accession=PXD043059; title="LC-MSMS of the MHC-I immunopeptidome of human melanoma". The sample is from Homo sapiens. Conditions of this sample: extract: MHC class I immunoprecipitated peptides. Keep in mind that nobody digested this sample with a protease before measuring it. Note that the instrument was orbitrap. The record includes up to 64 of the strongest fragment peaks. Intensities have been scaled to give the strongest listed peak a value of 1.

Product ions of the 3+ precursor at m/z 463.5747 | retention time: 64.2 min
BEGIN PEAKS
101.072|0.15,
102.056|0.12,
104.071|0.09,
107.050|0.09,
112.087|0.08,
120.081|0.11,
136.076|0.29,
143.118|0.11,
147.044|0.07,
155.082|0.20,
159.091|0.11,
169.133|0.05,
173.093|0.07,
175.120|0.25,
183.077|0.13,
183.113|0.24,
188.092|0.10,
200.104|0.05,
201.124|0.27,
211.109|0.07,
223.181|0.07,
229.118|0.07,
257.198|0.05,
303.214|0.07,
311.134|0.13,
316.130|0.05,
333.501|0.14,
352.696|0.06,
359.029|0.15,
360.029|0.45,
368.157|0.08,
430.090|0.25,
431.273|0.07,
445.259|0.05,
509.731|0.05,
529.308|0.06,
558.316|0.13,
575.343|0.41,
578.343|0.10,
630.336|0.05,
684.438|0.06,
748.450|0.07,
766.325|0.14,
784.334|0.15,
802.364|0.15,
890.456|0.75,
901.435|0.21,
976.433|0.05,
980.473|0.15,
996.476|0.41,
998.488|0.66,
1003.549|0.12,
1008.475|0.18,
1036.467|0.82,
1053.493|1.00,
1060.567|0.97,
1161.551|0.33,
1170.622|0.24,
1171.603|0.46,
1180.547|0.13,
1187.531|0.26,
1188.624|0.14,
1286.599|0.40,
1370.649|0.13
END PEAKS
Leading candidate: EAQGIWEPFRR
Confidence in the match: 99%
Runners-up: none
Mods: none | Molecular formula: C63H93N19O17 | Calculated monoisotopic mass: 1387.6997 Da | Precursor error: +1.9 ppm | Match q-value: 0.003 | Source protein: Transmembrane protein 131 (TMEM131, Q92545) | Protein positions: 1142-1152 | Measured neutral mass: 1387.702 Da
Peak identities: 1060.567 [y8], 890.456 [y6], 1171.603 [y9-NH3], 575.343 [y4], 175.120 [y1], 1170.622 [y9-H2O], 101.072 [Q immonium], 1188.624 [y9], 311.134 [b3-H2O], 183.077 [b2-H2O], 558.316 [y4-NH3], 102.056 [a1], 1003.549 [y7], 159.091 [W immonium], 120.081 [F immonium], 368.157 [b4-H2O], 112.087 [R-NH3 immonium], 173.093 [a2], 352.696 [y5++], 630.336 [y10++]